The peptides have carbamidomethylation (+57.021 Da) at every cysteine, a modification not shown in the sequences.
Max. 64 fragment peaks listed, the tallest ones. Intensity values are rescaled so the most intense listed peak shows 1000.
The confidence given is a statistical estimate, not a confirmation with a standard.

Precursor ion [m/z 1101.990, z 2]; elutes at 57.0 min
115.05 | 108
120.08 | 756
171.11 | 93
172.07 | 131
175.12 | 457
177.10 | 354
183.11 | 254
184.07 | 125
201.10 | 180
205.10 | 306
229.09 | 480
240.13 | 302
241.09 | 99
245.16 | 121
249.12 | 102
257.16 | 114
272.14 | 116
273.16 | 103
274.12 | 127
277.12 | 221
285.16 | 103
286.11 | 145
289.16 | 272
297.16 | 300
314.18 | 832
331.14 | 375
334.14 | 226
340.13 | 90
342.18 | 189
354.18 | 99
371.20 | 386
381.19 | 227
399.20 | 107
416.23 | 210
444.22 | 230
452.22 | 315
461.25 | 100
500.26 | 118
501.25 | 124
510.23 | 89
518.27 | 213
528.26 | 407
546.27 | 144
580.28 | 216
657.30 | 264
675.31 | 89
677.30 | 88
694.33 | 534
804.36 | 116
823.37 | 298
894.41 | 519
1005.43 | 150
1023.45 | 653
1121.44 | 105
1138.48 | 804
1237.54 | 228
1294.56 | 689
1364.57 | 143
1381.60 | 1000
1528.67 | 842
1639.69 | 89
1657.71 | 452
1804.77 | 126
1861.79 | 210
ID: GGGGLGFEFSGVDEAENQYNR, 0.99
Mods: none; Intensity explained: 82%; Cleavages seen: 19 of 20
Peaks accounted for: y12 (1381.60) | y13 (1528.67) | a5 (314.18) | y9 (1138.48) | Imm-F (120.08) | y11 (1294.56) | y8 (1023.45) | y5 (694.33) | y7 (894.41) | b4 (229.09) | y1 (175.12) | y14 (1657.71) | b7-18 (528.26) | a6 (371.20) | internal GF-28 (177.10) | y3 (452.22) | internal GF (205.10) | y6 (823.37) | y2 (289.16) | b8-18 (657.30) | y10 (1237.54) | b6-18 (381.19) | internal GFE (334.14) | internal FE (277.12) | y4 (580.28) | a7 (518.27) | y16 (1861.79) | b5 (342.18) | a4 (201.10) | y8-18 (1005.43) | b7 (546.27) | y12-17 (1364.57) | b3 (172.07) | y15 (1804.77) | b9-18 (804.36) | y2-17 (272.14) | b2 (115.05) | b6 (399.20) | y9-17 (1121.44) | internal GGGL (285.16) | internal FE-28 (249.12) | internal GL (171.11) | y14-18 (1639.69) | b8 (675.31) | y5-17 (677.30)

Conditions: Biological source: Synechococcus elongatus PCC 7942 = FACHB-805. The sample: strain: PCC 7942; material: isolated thylakoid membranes; genotype: wild type; medium: BG11; treatment: growth light (40 µmol photons m-2 s-1); time: 14 days. Protease used: trypsin. MS instrument: Q Exactive.